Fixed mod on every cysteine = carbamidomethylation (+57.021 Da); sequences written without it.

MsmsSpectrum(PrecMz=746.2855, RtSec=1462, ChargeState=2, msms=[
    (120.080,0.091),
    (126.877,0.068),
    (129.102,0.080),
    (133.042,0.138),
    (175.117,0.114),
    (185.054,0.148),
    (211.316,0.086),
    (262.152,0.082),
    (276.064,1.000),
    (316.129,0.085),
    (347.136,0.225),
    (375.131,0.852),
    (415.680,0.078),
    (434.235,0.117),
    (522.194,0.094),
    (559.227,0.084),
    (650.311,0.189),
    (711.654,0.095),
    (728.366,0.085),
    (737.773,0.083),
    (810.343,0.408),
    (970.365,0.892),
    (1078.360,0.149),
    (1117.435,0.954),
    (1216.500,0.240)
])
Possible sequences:
- CDVFCCSETASR 99%
PTMs: only the fixed ones | Calculated monoisotopic mass: 1490.5588 Da | Error: -1.6 ppm | Explained intensity: 86% | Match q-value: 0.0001 | Protein match: Delta-like protein (dsl-3, Q95Y10) | Organism: Caenorhabditis elegans | Precursor neutral mass: 1490.556 Da
Peak assignments: 120.080 is immonium F, 133.042 is a1, 175.117 is y1, 262.152 is y2, 276.064 is b2, 347.136 is a3, 375.131 is b3, 434.235 is y4, 522.194 is b4, 559.227 is y9++, 650.311 is y6, 737.773 is precursor-NH3++, 810.343 is y7, 970.365 is y8, 1117.435 is y9, 1216.500 is y10

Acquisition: In terms of species, the sample is from Caenorhabditis elegans. Conditions of this sample: material: embryos; treatment: heat stress (26 °C); extract: GFP-Trap immunoprecipitation. The digestion used trypsin. Fragmentation was carried out by HCD, with Orbitrap Exploris 480 as the instrument.